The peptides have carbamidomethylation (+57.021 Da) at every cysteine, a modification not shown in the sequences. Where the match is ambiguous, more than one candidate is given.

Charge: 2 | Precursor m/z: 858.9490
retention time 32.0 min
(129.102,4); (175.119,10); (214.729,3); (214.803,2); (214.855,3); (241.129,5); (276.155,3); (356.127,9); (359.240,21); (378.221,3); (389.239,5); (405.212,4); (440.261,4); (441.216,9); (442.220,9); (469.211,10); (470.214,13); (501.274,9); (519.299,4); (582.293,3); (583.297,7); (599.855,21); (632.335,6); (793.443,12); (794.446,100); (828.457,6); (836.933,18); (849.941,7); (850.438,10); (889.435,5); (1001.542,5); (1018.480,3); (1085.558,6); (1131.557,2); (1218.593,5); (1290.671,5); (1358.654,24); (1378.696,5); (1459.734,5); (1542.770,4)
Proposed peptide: TRLQSLEQETGDIAR
Confidence: 0.99
Other candidates: none found
Mods: none | Monoisotopic mass: 1715.8802 Da | Precursor mass error: +1.9 ppm | Explained intensity: 31% | Source protein: Obscurin (OBSCN, Q5VST9) | Position in protein: 4072-4086 | Species: Homo sapiens | Observed mass: 1715.883 Da | Order taken from the database: T1-R2, L3-Q4, Q8-E9, T10-D12, I13-A14
Assigned peaks:
(129.102,4) none; (175.119,10) y1; (214.729,3) none; (214.803,2) none; (214.855,3) none; (241.129,5) b2-NH3; (276.155,3) none; (356.127,9) none; (359.240,21) y3; (378.221,3) none; (389.239,5) none; (405.212,4) none; (440.261,4) none; (441.216,9) none; (442.220,9) none; (469.211,10) none; (470.214,13) none; (501.274,9) none; (519.299,4) none; (582.293,3) none; (583.297,7) none; (599.855,21) none; (632.335,6) y6; (793.443,12) none; (794.446,100) none; (828.457,6) b7; (836.933,18) none; (849.941,7) precursor-H2O 2+; (850.438,10) precursor-NH3 2+; (889.435,5) y8; (1001.542,5) none; (1018.480,3) y9; (1085.558,6) b9; (1131.557,2) y10; (1218.593,5) y11; (1290.671,5) none; (1358.654,24) b12; (1378.696,5) none; (1459.734,5) y13; (1542.770,4) b14

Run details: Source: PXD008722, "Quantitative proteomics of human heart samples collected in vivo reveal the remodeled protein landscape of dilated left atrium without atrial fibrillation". The biological source of the sample is Homo sapiens. Experimental condition: material: right atrium biopsy; clinical group: mitral valve regurgitation; fraction: 8. For digestion, trypsin was used. Instrument: Q Exactive; fragmentation: HCD.